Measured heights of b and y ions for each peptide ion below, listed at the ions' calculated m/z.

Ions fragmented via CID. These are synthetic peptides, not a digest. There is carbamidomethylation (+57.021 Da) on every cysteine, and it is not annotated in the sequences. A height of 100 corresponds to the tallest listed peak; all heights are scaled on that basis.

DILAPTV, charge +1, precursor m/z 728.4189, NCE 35
316.1867,100 "y3"
413.2395,20 "b4"
387.2238,16 "y4"
611.3399,10 "b6"
342.2024,9 "b3"
500.3079,7 "y5"
510.2922,3 "b5"
219.1339,2 "y2"
229.1183,2 "b2"

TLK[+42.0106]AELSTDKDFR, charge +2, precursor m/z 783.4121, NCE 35
1244.6368,100 "b11"
322.1874,65 "y2"
676.3463,30 "y11^2"
868.4159,29 "y7"
1181.5797,29 "y10"
981.5000,21 "y8"
622.8221,19 "b11^2"
1110.5426,19 "y9"
565.3093,15 "y4"
680.3362,10 "y5"
385.2445,7 "b3"
501.2611,5 "b9^2"
1351.6852,5 "y11"
456.2816,4 "b4"
585.3243,4 "b5"
698.4083,4 "b6"
437.2143,3 "y3"
732.8883,3 "y12^2"
1001.5150,3 "b9"
1391.7053,3 "b12"
434.7116,2 "y7^2"
591.2935,2 "y10^2"
696.3563,2 "b12^2"

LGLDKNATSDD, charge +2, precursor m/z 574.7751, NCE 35
508.1885,100 "y5"
813.4465,60 "b8"
489.7224,46 "y9^2"
712.3988,41 "b7"
865.3534,36 "y8"
900.4785,35 "b9"
437.1514,25 "y4"
249.0717,22 "y2"
336.1038,21 "y3"
750.3264,21 "y7"
399.2238,17 "b4"
1035.4589,15 "y10"
978.4374,13 "y9"
518.2331,12 "y10^2"
527.3188,11 "b5"
622.2314,10 "y6"
641.3617,10 "b6"
284.1969,7 "b3"
407.2269,5 "b8^2"
356.7030,4 "b7^2"
375.6669,4 "y7^2"
433.1803,4 "y8^2"
450.7429,4 "b9^2"
1015.5055,3 "b10"
171.1128,2 "b2"

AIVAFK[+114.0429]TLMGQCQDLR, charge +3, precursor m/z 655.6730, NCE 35
890.9453,100 "y14^2"
841.4111,77 "y13^2"
805.8925,69 "y12^2"
504.2235,49 "y8^2"
438.7032,46 "y7^2"
611.2894,38 "y10^2"
732.3583,38 "y11^2"
876.3992,28 "y7"
288.2030,18 "y2"
691.3192,18 "y5"
560.7655,15 "y9^2"
637.8499,15 "b11^2"
958.5720,15 "b8"
1089.6125,15 "b9"
284.1969,14 "b3"
355.2340,14 "b4"
502.3024,14 "b5"
744.4403,13 "b6"
531.2885,12 "y4"
839.4080,10 "b14^2"
845.4880,8 "b7"
545.3099,7 "b9^2"
403.2299,6 "y3"
410.1925,6 "y6^2"
819.3777,6 "y6"
346.1632,5 "y5^2"
573.8206,4 "b10^2"
1007.4397,4 "y8"
717.8652,3 "b12^2"
479.7896,2 "b8^2"
781.8945,2 "b13^2"
895.9500,2 "b15^2"
1146.6340,2 "b10"
185.1284,1 "b2"

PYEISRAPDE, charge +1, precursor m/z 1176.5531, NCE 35
1029.5000,100 "b9"
746.3832,13 "b6"
787.3945,8 "y7"
817.4203,6 "b7"
390.1660,2 "b3"
503.2500,2 "b4"
916.4371,1 "y8"

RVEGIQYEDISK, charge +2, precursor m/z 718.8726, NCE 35
1090.5164,100 "b9"
1203.6005,49 "b10"
683.3835,37 "b6"
975.4894,30 "b8"
347.2289,24 "y3"
555.3250,22 "b5"
1290.6324,22 "b11"
462.2558,14 "y4"
234.1448,13 "y2"
846.4468,13 "b7"
1052.5259,13 "y9"
385.2194,11 "b3"
754.3618,11 "y6"
591.2985,8 "y5"
442.2408,7 "b4"
645.8199,7 "b11^2"
545.7618,4 "b9^2"
423.7271,3 "b7^2"
602.3038,3 "b10^2"
882.4203,3 "y7"
1280.6368,3 "y11"
488.2484,2 "b8^2"
1181.5685,2 "y10"
256.1768,1 "b2"
526.7666,1 "y9^2"

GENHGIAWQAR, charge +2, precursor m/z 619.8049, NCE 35
801.4366,100 "y7"
631.3311,68 "y5"
526.7728,40 "y9^2"
469.7514,34 "y8^2"
608.2787,30 "b6"
560.2939,29 "y4"
744.4152,27 "y6"
438.1732,20 "b4"
679.3158,17 "b7"
495.1946,14 "b5"
374.2146,12 "y3"
591.2941,10 "y10^2"
865.3951,10 "b8"
938.4955,10 "y8"
993.4537,6 "b9"
1064.4908,5 "b10"
246.1561,4 "y2"
1052.5385,1 "y9"

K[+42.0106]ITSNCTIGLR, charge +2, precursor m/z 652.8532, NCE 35
1021.5095,100 "y9"
345.2245,24 "y3"
920.4619,24 "y8"
284.1969,18 "b2"
833.4298,12 "y7"
385.2445,11 "b3"
719.3868,10 "y6"
960.4819,8 "b8"
458.3085,7 "y4"
559.3562,7 "y5"
1130.5874,6 "b10"
586.3195,3 "b5"
847.3978,3 "b7"
288.2030,2 "y2"
472.2766,2 "b4"
746.3502,2 "b6"
1134.5936,2 "y10"
511.2584,1 "y9^2"
1017.5034,1 "b9"